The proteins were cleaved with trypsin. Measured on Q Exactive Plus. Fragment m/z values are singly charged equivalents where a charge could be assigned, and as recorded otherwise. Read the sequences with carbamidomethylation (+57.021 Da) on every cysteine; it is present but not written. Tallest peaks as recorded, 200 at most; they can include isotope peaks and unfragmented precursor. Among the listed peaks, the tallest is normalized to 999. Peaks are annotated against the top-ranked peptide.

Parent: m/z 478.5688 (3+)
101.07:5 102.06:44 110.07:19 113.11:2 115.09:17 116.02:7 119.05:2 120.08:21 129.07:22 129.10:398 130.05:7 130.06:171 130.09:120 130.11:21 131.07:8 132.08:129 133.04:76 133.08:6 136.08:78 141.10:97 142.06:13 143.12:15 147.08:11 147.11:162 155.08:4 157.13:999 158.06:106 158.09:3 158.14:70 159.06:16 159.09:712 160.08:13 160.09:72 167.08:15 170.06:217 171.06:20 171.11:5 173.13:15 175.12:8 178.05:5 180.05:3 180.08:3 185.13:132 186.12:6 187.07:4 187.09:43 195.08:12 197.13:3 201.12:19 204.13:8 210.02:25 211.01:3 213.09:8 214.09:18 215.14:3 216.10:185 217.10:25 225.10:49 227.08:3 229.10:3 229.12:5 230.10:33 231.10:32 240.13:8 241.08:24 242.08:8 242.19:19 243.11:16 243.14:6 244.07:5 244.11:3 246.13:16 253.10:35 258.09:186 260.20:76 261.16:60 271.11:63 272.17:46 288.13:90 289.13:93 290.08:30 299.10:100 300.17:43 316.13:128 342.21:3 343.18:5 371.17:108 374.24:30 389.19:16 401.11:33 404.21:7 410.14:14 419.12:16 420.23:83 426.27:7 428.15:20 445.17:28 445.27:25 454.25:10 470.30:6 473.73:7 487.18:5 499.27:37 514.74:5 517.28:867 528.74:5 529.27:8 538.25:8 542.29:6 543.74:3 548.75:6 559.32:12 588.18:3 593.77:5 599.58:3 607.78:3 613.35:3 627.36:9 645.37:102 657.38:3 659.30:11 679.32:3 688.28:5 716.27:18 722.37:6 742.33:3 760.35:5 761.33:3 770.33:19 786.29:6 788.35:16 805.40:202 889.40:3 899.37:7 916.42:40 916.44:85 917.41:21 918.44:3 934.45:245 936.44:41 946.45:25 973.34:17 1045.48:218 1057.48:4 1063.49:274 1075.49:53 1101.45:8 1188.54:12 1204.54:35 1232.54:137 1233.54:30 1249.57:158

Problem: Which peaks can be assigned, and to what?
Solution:
- 147.11: y1
- 260.20: y2
- 420.23: y3
- 517.28: y4
- 645.37: y5
- 805.40: y6
- 934.45: y7
- 1063.49: y8
- 1249.57: y9
- 185.13: b2
- 129.10: y1-18
- 130.09: y1-17
- 242.19: y2-18
- 499.27: y4-18
- 916.44: y7-18
- 1045.48: y8-18
- 1232.54: y9-17
- 157.13: a2
- 230.10: internal PC-28
- 258.09: internal PC
- 272.17: internal LW-28
- 288.13: internal WE-28
- 289.13: internal CK
- 290.08: internal EC
- 300.17: internal LW
- 316.13: internal WE
- 371.17: internal PCL
- 401.11: internal EEC-18
- 419.12: internal EEC
- 445.17: internal WEE
- 102.06: E immonium
- 133.04: C(cam) immonium
- 159.09: W immonium
- 158.14: a2 M+1
- 160.09: W immonium M+1
- 1233.54: y9-17 M+1

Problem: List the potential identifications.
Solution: ALWEECKPCLK - near certain, 99%

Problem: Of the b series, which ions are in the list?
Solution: b2.

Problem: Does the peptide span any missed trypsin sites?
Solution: Zero.